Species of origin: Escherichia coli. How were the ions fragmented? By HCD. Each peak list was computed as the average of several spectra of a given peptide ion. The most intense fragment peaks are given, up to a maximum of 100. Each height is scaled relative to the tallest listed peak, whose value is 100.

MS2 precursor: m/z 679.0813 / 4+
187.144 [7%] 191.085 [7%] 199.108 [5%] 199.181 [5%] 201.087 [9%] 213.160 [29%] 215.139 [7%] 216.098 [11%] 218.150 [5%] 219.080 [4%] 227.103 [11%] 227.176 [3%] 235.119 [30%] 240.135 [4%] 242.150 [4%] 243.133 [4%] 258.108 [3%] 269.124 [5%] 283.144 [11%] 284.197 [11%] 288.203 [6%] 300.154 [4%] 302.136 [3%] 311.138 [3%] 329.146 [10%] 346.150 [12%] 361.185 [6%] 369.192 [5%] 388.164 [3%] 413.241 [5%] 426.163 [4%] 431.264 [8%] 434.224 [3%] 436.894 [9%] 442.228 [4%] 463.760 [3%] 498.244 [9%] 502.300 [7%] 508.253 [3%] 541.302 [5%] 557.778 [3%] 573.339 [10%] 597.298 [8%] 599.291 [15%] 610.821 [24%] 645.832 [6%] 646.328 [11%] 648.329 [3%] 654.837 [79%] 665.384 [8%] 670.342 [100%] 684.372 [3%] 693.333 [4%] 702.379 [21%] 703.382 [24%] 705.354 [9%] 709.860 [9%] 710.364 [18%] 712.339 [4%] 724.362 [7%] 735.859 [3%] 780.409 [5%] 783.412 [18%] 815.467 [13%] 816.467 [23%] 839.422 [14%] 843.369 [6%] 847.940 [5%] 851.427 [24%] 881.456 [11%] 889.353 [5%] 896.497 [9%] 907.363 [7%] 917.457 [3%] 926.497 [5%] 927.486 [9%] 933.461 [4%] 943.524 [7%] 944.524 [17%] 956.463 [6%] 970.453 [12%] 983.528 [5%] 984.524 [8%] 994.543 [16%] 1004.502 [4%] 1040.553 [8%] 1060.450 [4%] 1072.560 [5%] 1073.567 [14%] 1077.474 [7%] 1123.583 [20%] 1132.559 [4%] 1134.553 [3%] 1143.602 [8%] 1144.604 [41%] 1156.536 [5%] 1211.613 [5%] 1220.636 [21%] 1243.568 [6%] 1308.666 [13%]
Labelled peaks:
  361.185 y_3
  498.244 y_4
  599.291 y_5
  783.412 y_7
  896.497 y_8
  983.528 y_9
  1040.553 y_10
  1211.613 y_12
  1308.666 y_13
  654.837 y_13++
  436.894 y_13+++
  219.080 b_2
  907.363 b_8
  1077.474 b_10
  645.832 y_13-H2O++
  646.328 y_13-NH3++
  709.860 y_14-H2O++
  889.353 b_8-H2O
  1060.450 b_10-NH3
  191.085 a_2
  242.150 ALG internal
  269.124 PGN internal
  283.144 QPG internal
  284.197 LGL internal
  302.136 TEA internal
  388.164 NC[+57.0215]L internal
Peptide: SMNC[+57.0215]LTEALGLSQPGNGSLLATHADR (confidence 99%)
Mods: carbamidomethylation on C4
Chemical formula: C111H185N35O40S2
Calculated monoisotopic mass: 2712.2959 Da
Share of listed intensity explained: 26%
Bond coverage: 12 of 25
Protein: Dihydroxy-acid dehydratase (ilvD, P05791)
Species: Escherichia coli
Order not shown by the fragments: S1-M2, N3-A8, L9-G10, L11-Q13, G15-N16, L20-A21, A24-R26